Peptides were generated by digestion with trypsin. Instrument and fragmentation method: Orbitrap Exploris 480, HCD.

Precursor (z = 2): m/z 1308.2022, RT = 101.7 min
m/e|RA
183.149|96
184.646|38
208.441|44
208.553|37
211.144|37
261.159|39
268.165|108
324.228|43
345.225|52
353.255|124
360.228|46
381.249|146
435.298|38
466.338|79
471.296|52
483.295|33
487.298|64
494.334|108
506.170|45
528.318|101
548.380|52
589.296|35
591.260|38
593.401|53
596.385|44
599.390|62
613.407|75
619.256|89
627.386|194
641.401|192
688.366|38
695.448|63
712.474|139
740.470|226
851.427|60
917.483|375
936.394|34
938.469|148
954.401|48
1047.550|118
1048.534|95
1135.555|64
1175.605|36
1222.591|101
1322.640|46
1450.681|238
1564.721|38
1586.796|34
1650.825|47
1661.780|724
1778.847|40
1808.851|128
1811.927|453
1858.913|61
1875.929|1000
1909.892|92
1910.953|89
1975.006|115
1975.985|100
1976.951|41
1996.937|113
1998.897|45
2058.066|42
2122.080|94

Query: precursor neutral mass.
Multiplying (m/z − 1.00728) by 2 gives a neutral mass of 2614.390 Da.

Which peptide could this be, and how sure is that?
LGPILFVPGANTLM(ox)QPVYVEDVAR (high, 99%)

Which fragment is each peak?
345.23: y3, 589.30: y5, 688.37: y6, 851.43: y7, 1047.55: y9, 1175.61: y10, 1322.64: y11, 1650.83: y14, 1875.93: y17, 938.47: y17++, 1975.01: y18, 2122.08: y19, 268.17: b3, 381.25: b4, 494.33: b5, 641.40: b6, 740.47: b7, 1811.93: y17-CH4SO, 1858.91: y17-NH3, 2058.07: y19-CH4SO, 353.26: a4, 466.34: a5, 613.41: a6, 712.47: a7, 324.23: int(PIL), 360.23: int(LFV), 471.30: int(PILF)
Another precursor seems to contribute: MMENLSTFPNPMSSMPGFEALQR (2+, m/z 1308.09): 487.30: y4, 506.17: b4, 619.26: b5, 917.48: y8, 954.40: b8, 1135.56: y10, 1222.59: y11, 1450.68: y13, 1564.72: y14, 1661.78: y15, 1808.85: y16, 1909.89: y17, 1996.94: y18